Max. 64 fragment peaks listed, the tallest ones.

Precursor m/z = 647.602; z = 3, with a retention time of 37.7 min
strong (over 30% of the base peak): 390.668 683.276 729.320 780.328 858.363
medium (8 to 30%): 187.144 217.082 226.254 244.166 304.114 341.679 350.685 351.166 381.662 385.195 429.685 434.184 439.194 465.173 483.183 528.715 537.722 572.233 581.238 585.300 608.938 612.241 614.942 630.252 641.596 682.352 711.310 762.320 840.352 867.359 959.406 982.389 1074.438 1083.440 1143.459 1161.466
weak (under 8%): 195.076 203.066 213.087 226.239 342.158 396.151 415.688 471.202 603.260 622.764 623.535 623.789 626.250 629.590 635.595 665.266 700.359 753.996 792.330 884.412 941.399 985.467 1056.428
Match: EEHSFVETDSPGTNS[Phospho]PK [0.95]
Monoisotopic mass: 1939.7837 Da
Intensity explained: 83%
Bond coverage: 11 of 16
Residues the ladder does not order: E1-H3, T13-S15, P16-K17
Identified fragments:
internal-DS: 203.066
internal-TD: 217.082
y(2): 244.166
internal-TDS: 304.114
y(7)-H3PO4^2: 341.679
y(7)-H2O^2: 381.662
y(8)-H3PO4^2: 385.195
y(7)^2: 390.668
b(3): 396.151
b(7)^2: 429.685
y(8)^2: 434.184
b(4)-H2O: 465.173
b(8)-H2O^2: 471.202
b(4): 483.183
b(9)-H2O^2: 528.715
b(9)^2: 537.722
b(10)-H2O^2: 572.233
b(10)^2: 581.238
y(6)-H3PO4: 585.300
b(5)-H2O: 612.241
parent-H3PO4^3: 614.942
y(5): 626.250
b(5): 630.252
parent-H2O^3: 641.596
y(6)-H2O: 665.266
y(7)-H3PO4: 682.352
y(6): 683.276
b(6)-H2O: 711.310
b(6): 729.320
y(7)-H2O: 762.320
y(7): 780.328
b(7)-H2O: 840.352
b(7): 858.363
y(8): 867.359
y(9)-H3PO4: 884.412
b(8)-H2O: 941.399
b(8): 959.406
y(9): 982.389
y(10)-H3PO4: 985.467
b(9)-H2O: 1056.428
b(9): 1074.438
y(10): 1083.440
b(10)-H2O: 1143.459
b(10): 1161.466

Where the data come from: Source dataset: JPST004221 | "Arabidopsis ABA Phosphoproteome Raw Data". Species sampled: Arabidopsis thaliana. Recorded for this sample: strain: Col-0; genotype: wild type; material: root; treatment: abscisic acid (ABA); dose: 50 µM; time: 0 min; extract: phosphopeptide enrichment (HAMMOC). Protease for the digest: trypsin. Tandem mass spectra were obtained on Q Exactive by means of HCD fragmentation.